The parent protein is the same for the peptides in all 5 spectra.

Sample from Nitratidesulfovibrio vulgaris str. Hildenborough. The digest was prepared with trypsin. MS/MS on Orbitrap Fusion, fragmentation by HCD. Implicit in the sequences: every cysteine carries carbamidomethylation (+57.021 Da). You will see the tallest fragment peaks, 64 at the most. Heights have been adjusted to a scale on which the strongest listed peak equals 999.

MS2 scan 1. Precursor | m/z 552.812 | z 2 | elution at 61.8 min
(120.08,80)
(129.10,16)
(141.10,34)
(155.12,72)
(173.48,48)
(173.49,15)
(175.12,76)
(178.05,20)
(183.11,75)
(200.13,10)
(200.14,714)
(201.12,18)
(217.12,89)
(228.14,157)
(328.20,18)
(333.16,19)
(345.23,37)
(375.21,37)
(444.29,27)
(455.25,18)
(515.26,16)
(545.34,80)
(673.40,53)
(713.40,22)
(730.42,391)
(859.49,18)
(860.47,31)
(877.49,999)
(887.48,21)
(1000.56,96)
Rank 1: NIFGQTVAVR, high
Matched peaks: y1 = 175.12, y3 = 345.23, y4 = 444.29, y5 = 545.34, y6 = 673.40, y7 = 730.42, y8 = 877.49, b2 = 228.14, b3 = 375.21, y3-NH3 = 328.20, y7-NH3 = 713.40, y8-H2O = 859.49, y8-NH3 = 860.47, a2 = 200.14, int. TV-H2O = 183.11, int. TV = 201.12, int. FGQ = 333.16, imm. F = 120.08

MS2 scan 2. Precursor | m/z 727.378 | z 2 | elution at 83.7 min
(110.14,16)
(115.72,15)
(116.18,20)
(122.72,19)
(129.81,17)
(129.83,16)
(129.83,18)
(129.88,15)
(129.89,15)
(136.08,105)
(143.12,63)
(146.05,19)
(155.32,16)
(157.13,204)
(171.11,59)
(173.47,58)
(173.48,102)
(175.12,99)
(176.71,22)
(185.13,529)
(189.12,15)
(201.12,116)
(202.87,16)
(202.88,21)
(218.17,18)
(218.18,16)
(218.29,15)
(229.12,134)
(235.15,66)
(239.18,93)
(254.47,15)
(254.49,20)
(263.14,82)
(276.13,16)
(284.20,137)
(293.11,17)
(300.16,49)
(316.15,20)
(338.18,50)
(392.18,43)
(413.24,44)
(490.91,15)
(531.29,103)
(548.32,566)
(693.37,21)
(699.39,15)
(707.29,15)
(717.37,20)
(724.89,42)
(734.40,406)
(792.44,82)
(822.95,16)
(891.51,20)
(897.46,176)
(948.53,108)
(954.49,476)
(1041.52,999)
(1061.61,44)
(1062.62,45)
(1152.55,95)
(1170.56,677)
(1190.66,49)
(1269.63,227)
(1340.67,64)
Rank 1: LAVESGYWPLYR, high
Matched peaks: y1 = 175.12, y2 = 338.18, y4 = 548.32, y5 = 734.40, y6 = 897.46, y7 = 954.49, y8 = 1041.52, y9 = 1170.56, y10 = 1269.63, y11 = 1340.67, b2 = 185.13, b3 = 284.20, b4 = 413.24, y4-NH3 = 531.29, y5-NH3 = 717.37, y9-H2O = 1152.55, a2 = 157.13, int. AV-CO = 143.12, int. AV = 171.11, int. VE-CO = 201.12, int. VE = 229.12, int. AVE = 300.16, int. VES = 316.15, imm. Y = 136.08
Apparently also in the isolation window: VYELGVVANYVAR (2+), giving b2 = 263.14, b3 = 392.18, y6 = 693.37, y7 = 792.44, y8 = 891.51, y9 = 948.53, y10 = 1061.61, y11 = 1190.66

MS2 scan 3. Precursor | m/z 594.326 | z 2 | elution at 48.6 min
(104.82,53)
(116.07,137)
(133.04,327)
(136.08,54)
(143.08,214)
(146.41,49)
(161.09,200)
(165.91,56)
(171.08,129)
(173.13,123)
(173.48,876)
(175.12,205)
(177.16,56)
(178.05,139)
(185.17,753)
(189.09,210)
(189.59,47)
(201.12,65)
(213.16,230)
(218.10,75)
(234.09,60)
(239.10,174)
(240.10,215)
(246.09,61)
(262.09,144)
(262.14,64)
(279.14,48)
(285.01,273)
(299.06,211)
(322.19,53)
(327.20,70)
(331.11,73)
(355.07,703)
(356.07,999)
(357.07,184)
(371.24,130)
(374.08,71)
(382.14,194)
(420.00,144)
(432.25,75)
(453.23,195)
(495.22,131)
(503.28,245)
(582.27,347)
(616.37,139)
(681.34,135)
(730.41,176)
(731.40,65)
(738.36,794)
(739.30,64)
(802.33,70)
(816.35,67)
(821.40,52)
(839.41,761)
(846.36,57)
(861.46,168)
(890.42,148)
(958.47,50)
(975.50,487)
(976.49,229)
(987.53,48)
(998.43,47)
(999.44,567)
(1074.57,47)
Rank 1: IVNMNIAAVDK, high
Matched peaks: y2 = 262.14, y4 = 432.25, y5 = 503.28, y6 = 616.37, y7 = 730.41, y8 = 861.46, y9 = 975.50, y10 = 1074.57, b2 = 213.16, b3 = 327.20, y9-NH3 = 958.47, a2 = 185.17
Apparently also in the isolation window: STCTGVEMFR (2+), giving y1 = 175.12, b2 = 189.09, y2 = 322.19, y3 = 453.23, y4 = 582.27, y5 = 681.34, y6 = 738.36, y7 = 839.41, y8 = 999.44

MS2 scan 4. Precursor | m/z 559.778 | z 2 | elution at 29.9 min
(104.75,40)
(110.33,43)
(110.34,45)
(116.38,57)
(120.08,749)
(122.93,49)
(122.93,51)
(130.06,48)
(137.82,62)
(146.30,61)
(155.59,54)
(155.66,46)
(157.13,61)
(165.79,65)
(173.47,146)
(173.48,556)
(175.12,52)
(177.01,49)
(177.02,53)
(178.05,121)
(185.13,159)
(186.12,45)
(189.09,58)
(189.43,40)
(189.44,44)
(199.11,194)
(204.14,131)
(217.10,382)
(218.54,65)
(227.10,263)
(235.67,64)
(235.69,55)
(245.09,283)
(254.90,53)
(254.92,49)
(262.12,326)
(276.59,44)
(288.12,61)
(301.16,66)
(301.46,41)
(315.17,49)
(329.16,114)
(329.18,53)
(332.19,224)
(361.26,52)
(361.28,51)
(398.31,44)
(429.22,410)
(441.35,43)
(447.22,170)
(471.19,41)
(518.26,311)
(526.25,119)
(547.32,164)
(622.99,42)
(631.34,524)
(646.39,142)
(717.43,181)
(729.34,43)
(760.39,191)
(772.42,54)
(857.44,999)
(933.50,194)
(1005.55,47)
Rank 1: FNPELADQGK, high
Matched peaks: y2 = 204.14, y3 = 332.19, y4 = 447.22, y5 = 518.26, y6 = 631.34, y7 = 760.39, y8 = 857.44, y8++ = 429.22, b2 = 262.12, y2-H2O = 186.12, y3-NH3 = 315.17, b2-NH3 = 245.09, b4-NH3 = 471.19, int. PE-CO = 199.11, int. PE = 227.10, int. PELAD = 526.25, imm. F = 120.08
Apparently also in the isolation window: LASEAVTTAVR (2+), giving y1 = 175.12, b2 = 185.13, y5 = 547.32, y6 = 646.39, y7 = 717.43, y9 = 933.50

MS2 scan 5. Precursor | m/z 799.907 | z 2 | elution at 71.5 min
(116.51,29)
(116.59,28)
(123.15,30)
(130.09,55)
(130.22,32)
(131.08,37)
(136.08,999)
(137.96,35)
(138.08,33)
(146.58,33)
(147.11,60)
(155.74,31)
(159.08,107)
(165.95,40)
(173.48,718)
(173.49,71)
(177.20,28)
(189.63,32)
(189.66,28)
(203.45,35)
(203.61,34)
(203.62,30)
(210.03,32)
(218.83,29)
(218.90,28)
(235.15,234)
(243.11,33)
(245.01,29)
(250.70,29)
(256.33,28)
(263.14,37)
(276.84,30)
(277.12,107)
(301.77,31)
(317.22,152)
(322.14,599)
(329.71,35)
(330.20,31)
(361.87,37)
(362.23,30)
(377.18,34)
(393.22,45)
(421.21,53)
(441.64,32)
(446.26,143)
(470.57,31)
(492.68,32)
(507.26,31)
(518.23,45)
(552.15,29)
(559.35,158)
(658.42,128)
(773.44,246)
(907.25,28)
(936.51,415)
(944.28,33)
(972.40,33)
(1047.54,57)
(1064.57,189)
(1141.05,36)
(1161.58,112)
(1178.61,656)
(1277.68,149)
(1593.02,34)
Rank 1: SAYVNQYDVLEGIK, high
Matched peaks: y1 = 147.11, y3 = 317.22, y4 = 446.26, y5 = 559.35, y6 = 658.42, y7 = 773.44, y8 = 936.51, y9 = 1064.57, y10 = 1178.61, y11 = 1277.68, b2 = 159.08, b3 = 322.14, b4 = 421.21, y1-NH3 = 130.09, y9-NH3 = 1047.54, y10-NH3 = 1161.58, b5-NH3 = 518.23, a2 = 131.08, a4 = 393.22, int. YV-CO = 235.15, int. NQ = 243.11, int. YV = 263.14, int. YVN = 377.18, imm. Y = 136.08

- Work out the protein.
  Pyruvate:ferredoxin oxidoreductase (poR, Q726T1).

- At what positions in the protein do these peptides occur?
  NIFGQTVAVR (50-59), SAYVNQYDVLEGIK (491-504), IVNMNIAAVDK (597-607), LAVESGYWPLYR (1090-1101), FNPELADQGK (1102-1111).

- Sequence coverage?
  In residues: 57 of 1215, or 5%.